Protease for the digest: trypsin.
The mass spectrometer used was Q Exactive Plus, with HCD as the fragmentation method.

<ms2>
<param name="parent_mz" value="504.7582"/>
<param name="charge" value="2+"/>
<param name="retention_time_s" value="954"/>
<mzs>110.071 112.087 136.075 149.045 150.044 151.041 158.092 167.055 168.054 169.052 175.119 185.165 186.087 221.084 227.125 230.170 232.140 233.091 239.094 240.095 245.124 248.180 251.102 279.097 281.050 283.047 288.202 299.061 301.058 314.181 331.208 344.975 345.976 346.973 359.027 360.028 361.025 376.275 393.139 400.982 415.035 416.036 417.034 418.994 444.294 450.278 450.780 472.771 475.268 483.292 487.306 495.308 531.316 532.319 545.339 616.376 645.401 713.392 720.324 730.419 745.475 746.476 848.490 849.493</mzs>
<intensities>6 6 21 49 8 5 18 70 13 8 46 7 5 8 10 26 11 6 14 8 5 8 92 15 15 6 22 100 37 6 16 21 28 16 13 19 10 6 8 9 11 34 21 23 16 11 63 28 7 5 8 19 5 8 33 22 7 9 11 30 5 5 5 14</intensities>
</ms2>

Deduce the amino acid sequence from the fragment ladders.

For the precursor at m/z 504.7582 in charge state 2+, the neutral mass is 1007.502 Da.

We read the y series from the C-terminus, starting from water plus a proton (19.018):
y1 175.119: +156.101 = R
y2 232.140: +57.021 = G
y3 331.208: +99.068 = V
y4 444.294: +113.086 = L/I
y5 545.339: +101.045 = T
y6 616.376: +71.037 = A
y7 730.419: +114.043 = N
Gap between the last y ion and the whole peptide (MH+): 278.09 = a gap that could be D + Y, or F + M, or M + M(+15.99)

b series | from N-terminus | start H+ (1.007):
b2 279.097: +278.090 = a gap that could be D + Y, or F + M, or M + M(+15.99)
b3 393.139: +114.042 = N

The steps fix {278.090}NATLVGR, where a mass stands for residues that they leave open. Leu and Ile weigh the same, so both are written L.

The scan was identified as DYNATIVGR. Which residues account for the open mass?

Gap 278.090 -> DY (278.090)
Calculated mass 1007.504 Da; observed 1007.502 Da.

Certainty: 0.99
Assignments: 251.10: a2, 175.12: y1, 545.34: y5, 730.42: y7, 616.38: y6, 136.08: immonium Y, 158.09: y1-NH3, 331.21: y3, 444.29: y4, 279.10: b2, 232.14: y2, 713.39: y7-NH3, 393.14: b3, 112.09: immonium R-NH3, 314.18: y3-NH3